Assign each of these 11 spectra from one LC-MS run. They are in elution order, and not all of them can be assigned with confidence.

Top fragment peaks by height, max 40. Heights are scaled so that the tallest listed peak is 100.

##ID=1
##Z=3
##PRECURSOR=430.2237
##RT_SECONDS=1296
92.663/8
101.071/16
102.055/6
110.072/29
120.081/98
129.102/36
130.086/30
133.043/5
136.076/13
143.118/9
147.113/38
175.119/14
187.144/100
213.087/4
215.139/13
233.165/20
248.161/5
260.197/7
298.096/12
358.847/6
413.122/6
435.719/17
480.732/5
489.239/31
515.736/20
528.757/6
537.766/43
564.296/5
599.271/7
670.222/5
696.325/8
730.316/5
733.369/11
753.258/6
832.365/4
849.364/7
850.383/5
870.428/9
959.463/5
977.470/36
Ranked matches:
1. TLPPSREEMTK [90%]
Marked peaks:
* 147.113 = y_1
* 248.161 = y_2
* 977.470 = y_8
* 489.239 = y_8^2+
* 537.766 = y_9^2+
* 358.847 = y_9^3+
* 215.139 = b_2
* 129.102 = y_1-H2O
* 130.086 = y_1-NH3
* 959.463 = y_8-H2O
* 528.757 = y_9-H2O^2+
* 187.144 = a_2
* 730.316 = int. PSREEM
* 102.055 = Imm-E

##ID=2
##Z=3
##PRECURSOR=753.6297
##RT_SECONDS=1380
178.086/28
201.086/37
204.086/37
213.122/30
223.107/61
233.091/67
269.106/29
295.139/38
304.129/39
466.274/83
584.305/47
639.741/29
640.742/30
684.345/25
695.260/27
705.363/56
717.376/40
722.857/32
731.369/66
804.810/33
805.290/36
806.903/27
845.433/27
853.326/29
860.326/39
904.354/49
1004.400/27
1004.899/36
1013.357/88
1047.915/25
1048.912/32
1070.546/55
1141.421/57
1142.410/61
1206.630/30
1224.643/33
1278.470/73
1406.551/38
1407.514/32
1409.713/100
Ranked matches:
1. YSAEAQAMQHQC[+57.0215]TC[+57.0215]C[+57.0215]QER picked at isotope +1 [90%]
Marked peaks:
* 853.326 = y_6
* 1013.357 = y_7
* 1141.421 = y_8
* 1278.470 = y_9
* 639.741 = y_9^2+
* 1406.551 = y_10
* 804.810 = y_12^2+
* 904.354 = y_14^2+
* 1004.400 = y_16^2+
* 1047.915 = y_17^2+
* 695.260 = y_10-NH3^2+
* 860.326 = y_13-NH3^2+
* 233.091 = b_2-H2O
* 304.129 = b_3-H2O
* 223.107 = a_2
* 1004.899 = y_16^2+ iso1

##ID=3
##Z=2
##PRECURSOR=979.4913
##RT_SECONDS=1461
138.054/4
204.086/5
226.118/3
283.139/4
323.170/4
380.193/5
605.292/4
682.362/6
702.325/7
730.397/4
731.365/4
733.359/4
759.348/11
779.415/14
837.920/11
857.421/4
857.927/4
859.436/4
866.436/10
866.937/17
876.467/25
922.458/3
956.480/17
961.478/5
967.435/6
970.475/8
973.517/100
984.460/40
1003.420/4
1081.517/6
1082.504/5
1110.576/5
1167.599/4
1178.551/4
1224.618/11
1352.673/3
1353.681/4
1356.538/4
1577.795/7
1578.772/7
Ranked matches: no confident match

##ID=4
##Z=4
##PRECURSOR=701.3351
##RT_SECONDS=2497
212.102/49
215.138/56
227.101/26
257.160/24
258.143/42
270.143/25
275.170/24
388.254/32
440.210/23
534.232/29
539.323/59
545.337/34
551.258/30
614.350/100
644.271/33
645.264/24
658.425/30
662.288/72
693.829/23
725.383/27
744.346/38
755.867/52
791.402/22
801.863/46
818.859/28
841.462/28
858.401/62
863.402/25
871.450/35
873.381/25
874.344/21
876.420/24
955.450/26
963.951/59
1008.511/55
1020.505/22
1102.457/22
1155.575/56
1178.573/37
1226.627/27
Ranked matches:
1. TIC[+57.0215]TK[+57.0215]SQPNLDTC[+57.0215]AFHEQPELQK [70%]
2. other [30%]
Marked peaks:
* 275.170 = y_2
* 388.254 = y_3
* 614.350 = y_5
* 871.450 = y_7
* 1008.511 = y_8
* 1155.575 = y_9
* 693.829 = y_11^2+
* 744.346 = y_12^2+
* 801.863 = y_13^2+
* 858.401 = y_14^2+
* 963.951 = y_16^2+
* 863.402 = y_21^3+
* 215.138 = b_2
* 876.420 = b_7
* 257.160 = y_2-H2O
* 258.143 = y_2-NH3
* 725.383 = y_6-NH3
* 212.102 = int. PN
* 227.101 = int. PE
* 440.210 = int. PNLD
* 534.232 = int. C[+57.0215]TK[+57.0215]S

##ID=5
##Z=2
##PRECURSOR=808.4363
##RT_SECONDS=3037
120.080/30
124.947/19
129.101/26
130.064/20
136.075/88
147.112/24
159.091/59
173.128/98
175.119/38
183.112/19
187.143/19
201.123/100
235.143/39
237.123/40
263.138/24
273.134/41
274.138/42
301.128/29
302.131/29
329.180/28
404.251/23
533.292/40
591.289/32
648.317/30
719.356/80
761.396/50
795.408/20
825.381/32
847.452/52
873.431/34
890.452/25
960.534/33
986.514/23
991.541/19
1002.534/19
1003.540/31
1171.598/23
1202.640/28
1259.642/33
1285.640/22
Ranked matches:
1. SLINGQIK[+43.0058]ADEGSLK [90%]
Marked peaks:
* 147.112 = y_1
* 404.251 = y_4
* 533.292 = y_5
* 648.317 = y_6
* 719.356 = y_7
* 890.452 = y_8
* 1003.540 = y_9
* 201.123 = b_2
* 129.101 = y_1-H2O
* 873.431 = y_8-NH3
* 986.514 = y_9-NH3
* 1171.598 = y_11-NH3
* 1285.640 = y_12-NH3
* 183.112 = b_2-H2O
* 173.128 = a_2

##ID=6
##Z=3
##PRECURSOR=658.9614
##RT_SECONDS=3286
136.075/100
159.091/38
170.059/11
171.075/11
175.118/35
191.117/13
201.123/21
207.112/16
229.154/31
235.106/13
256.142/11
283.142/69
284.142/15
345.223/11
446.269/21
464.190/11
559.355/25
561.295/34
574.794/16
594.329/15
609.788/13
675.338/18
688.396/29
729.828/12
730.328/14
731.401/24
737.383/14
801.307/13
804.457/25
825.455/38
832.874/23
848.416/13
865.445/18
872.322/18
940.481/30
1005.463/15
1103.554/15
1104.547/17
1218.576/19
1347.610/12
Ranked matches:
1. YFS[+27.9949]TTEDYDHEITGLR [40%]
2. YFST[+27.9949]TEDYDHEITGLR [25%]
3. YFSTT[+27.9949]EDYDHEITGLR [25%]
4. other [10%]
Marked peaks under the best match:
* 175.118 = y_1
* 345.223 = y_3
* 446.269 = y_4
* 559.355 = y_5
* 688.396 = y_6
* 825.455 = y_7
* 940.481 = y_8
* 1103.554 = y_9
* 1218.576 = y_10
* 609.788 = y_10^2+
* 1347.610 = y_11
* 832.874 = y_14^2+
* 872.322 = b_7
* 283.142 = a_2
* 136.075 = Imm-Y

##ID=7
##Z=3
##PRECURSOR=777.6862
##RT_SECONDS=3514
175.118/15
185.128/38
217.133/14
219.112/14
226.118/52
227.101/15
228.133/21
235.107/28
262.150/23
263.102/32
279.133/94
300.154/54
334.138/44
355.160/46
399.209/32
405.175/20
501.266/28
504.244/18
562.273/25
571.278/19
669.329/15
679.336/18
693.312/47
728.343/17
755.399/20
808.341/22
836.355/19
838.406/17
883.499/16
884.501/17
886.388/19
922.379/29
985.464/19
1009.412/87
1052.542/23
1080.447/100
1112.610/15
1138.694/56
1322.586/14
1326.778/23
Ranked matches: no peptide assigned

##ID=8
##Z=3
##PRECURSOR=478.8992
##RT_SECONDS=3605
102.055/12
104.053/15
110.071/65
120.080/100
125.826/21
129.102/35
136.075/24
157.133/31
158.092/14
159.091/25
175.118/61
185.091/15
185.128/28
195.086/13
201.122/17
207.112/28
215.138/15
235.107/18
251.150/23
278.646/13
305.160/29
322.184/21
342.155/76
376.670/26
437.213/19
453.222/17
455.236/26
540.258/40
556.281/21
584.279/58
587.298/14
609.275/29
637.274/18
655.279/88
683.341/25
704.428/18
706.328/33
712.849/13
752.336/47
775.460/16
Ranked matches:
1. FGHLEVPS[+27.9949]SMFR [85%]
2. other [15%]
Marked peaks:
* 175.118 = y_1
* 322.184 = y_2
* 453.222 = y_3
* 540.258 = y_4
* 655.279 = y_5
* 752.336 = y_6
* 376.670 = y_6^2+
* 342.155 = b_3
* 455.236 = b_4
* 584.279 = b_5
* 683.341 = b_6
* 158.092 = y_1-NH3
* 305.160 = y_2-NH3
* 637.274 = y_5-H2O
* 556.281 = a_5
* 195.086 = int. GH
* 251.150 = int. HL
* 437.213 = int. GHLE
* 102.055 = Imm-E
* 104.053 = Imm-M
* 110.071 = Imm-H
* 120.080 = Imm-F

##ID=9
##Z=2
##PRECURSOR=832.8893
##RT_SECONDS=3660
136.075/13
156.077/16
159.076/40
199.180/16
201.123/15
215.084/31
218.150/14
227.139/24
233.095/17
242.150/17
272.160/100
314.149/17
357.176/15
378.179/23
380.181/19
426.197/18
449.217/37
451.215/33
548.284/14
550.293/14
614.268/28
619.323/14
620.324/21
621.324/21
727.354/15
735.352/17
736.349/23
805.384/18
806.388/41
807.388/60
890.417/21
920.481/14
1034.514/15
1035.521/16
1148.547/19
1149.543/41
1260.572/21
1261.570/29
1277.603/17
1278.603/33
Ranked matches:
1. MTVADGTVYIAQQMH [90%]
Marked peaks:
* 156.077 = y_1
* 614.268 = y_5
* 727.354 = y_6
* 890.417 = y_7
* 233.095 = b_2
* 215.084 = b_2-H2O
* 314.149 = b_3-H2O
* 136.075 = Imm-Y

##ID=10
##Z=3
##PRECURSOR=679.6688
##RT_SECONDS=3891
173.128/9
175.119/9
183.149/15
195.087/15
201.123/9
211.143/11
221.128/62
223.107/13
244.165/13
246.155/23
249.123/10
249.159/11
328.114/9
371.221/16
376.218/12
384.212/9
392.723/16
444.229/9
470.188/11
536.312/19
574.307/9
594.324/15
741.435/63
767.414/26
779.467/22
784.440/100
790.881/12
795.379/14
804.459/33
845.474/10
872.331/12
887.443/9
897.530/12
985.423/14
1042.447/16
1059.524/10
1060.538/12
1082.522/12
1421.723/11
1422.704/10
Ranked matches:
1. TFSC[+57.0215]MVGHEALPLAFTQK [60%]
2. other [40%]
Marked peaks:
* 376.218 = y_3
* 594.324 = y_5
* 804.459 = y_7
* 249.123 = b_2
* 221.128 = a_2

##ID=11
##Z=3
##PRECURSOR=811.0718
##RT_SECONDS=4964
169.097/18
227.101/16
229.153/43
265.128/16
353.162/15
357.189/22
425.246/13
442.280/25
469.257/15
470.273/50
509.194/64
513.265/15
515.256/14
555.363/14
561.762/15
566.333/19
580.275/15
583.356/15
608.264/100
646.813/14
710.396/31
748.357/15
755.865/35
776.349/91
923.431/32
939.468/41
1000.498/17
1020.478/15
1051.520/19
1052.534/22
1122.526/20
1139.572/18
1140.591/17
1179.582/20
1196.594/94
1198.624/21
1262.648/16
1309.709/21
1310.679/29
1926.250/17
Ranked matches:
1. [+27.9949]-HVEDVPAFQALGSLNDLQFFR [85%]
2. other [15%]
Marked peaks:
* 469.257 = y_3
* 710.396 = y_5
* 939.468 = y_7
* 1052.534 = y_8
* 1139.572 = y_9
* 1196.594 = y_10
* 1309.709 = y_11
* 265.128 = b_2
* 509.194 = b_4
* 608.264 = b_5
* 353.162 = b_6^2+
* 776.349 = b_7
* 923.431 = b_8
* 1122.526 = b_10
* 561.762 = b_10^2+
* 646.813 = b_12^2+
* 580.275 = y_4-NH3
* 1179.582 = y_10-NH3
* 748.357 = a_7
* 169.097 = int. PA
* 515.256 = int. PAFQA

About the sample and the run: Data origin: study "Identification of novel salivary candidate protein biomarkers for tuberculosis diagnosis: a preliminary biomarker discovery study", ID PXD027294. Species: Homo sapiens. Cleavage enzyme: trypsin. Instrument: Q Exactive; fragmentation: HCD.